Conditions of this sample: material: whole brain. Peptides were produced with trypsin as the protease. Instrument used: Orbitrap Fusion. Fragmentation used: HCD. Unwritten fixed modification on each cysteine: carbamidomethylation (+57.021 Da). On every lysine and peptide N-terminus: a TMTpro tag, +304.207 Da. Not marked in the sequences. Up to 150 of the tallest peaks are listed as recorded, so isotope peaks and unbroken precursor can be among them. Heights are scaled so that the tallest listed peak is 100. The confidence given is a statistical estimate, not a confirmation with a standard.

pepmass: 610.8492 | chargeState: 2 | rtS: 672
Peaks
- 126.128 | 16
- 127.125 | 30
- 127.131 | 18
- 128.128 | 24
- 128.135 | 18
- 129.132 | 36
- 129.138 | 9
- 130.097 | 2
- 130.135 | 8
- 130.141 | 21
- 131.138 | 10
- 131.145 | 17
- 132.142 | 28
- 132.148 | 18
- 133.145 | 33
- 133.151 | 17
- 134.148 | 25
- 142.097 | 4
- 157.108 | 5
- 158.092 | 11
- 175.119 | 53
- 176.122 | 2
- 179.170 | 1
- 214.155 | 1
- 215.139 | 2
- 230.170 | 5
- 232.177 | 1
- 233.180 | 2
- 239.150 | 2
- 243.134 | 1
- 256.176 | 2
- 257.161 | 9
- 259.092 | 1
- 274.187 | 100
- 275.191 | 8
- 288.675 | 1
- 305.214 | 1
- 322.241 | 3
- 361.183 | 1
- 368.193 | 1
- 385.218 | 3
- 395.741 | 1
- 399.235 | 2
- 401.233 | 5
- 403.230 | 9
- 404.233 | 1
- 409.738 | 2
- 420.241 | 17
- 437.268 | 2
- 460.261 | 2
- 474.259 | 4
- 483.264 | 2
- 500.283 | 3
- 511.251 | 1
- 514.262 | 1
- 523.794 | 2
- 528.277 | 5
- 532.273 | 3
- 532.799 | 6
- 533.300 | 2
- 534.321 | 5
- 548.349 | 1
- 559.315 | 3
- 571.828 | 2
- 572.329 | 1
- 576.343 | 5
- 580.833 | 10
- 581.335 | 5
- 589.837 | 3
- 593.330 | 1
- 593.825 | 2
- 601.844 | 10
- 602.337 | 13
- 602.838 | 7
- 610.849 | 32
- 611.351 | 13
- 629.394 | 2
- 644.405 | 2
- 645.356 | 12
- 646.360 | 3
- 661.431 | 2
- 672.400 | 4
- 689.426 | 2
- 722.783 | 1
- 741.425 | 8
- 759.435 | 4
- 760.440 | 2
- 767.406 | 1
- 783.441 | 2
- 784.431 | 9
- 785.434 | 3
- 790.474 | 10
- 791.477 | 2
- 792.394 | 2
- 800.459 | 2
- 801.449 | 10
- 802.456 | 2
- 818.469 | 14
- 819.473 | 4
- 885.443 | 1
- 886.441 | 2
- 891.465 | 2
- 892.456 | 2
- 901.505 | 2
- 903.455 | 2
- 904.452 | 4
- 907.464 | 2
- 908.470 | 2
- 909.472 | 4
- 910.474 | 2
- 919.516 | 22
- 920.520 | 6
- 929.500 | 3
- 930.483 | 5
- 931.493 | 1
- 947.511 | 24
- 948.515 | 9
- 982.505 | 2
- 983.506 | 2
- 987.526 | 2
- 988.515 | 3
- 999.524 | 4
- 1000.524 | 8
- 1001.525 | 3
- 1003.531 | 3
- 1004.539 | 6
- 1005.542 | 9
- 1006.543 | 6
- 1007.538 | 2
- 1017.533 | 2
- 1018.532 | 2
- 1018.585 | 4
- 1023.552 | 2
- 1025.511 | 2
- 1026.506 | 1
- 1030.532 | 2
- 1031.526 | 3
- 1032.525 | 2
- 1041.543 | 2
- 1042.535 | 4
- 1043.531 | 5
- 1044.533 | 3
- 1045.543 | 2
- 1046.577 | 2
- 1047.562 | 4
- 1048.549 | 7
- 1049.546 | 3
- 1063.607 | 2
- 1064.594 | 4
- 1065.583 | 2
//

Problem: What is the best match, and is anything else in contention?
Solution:
* DRLEEVR (confidence 0.99)

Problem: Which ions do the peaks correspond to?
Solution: 175.119 y(1) +R, 274.187 y(2) +V, 403.230 y(3) +E, 532.273 y(4) +E, 645.356 y(5) +L, 401.233 y(6)^2+ +R, 420.241 b(1) +D, 576.343 b(2) +R, 689.426 b(3) +L, 818.469 b(4) +E, 409.738 b(4)^2+, 947.511 b(5) +E, 474.259 b(5)^2+, 1046.577 b(6) +V, 523.794 b(6)^2+, 157.108 y(1)-H2O, 158.092 y(1)-NH3, 256.176 y(2)-H2O, 257.161 y(2)-NH3, 385.218 y(3)-H2O, 514.262 y(4)-H2O, 783.441 y(6)-H2O, 784.431 y(6)-NH3, 559.315 b(2)-NH3, 672.400 b(3)-NH3, 800.459 b(4)-H2O, 929.500 b(5)-H2O, 930.483 b(5)-NH3, 548.349 a(2), 661.431 a(3), 790.474 a(4), 919.516 a(5), 1018.585 a(6), 601.844 parent-H2O^2+, 602.337 parent-NH3^2+, 610.849 parent^2+, 215.139 internal-LE-CO, 243.134 internal-LE, 259.092 internal-EE, 399.235 internal-RLE, 528.277 internal-RLEE, 305.214 cleaved tag, 126.128 reporter, 127.125 reporter, 127.131 reporter, 128.128 reporter, 128.135 reporter, 129.132 reporter, 129.138 reporter, 130.135 reporter, 130.141 reporter, 131.138 reporter, 131.145 reporter, 132.142 reporter, 132.148 reporter, 133.145 reporter, 133.151 reporter, 134.148 reporter, 176.122 y(1) isotope, 275.191 y(2) isotope, 404.233 y(3) isotope, 602.838 parent-NH3^2+ isotope, 611.351 parent^2+ isotope, 646.360 y(5) isotope, 785.434 y(6)-NH3 isotope, 791.477 a(4) isotope, 819.473 b(4) isotope, 920.520 a(5) isotope, 931.493 b(5)-NH3 isotope, 948.515 b(5) isotope

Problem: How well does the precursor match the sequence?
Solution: Compared with the calculated m/z (610.8495), the error amounts to -0.6 ppm.

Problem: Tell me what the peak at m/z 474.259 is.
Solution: m/z 474.259 is labelled b(5)^2+, which refers to the first 5 residues (DRLEE), charge 2+.

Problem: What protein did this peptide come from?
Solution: Apolipoprotein E (Apoe, P02650), residues 237 to 243; number of other genes with the same peptide: 1.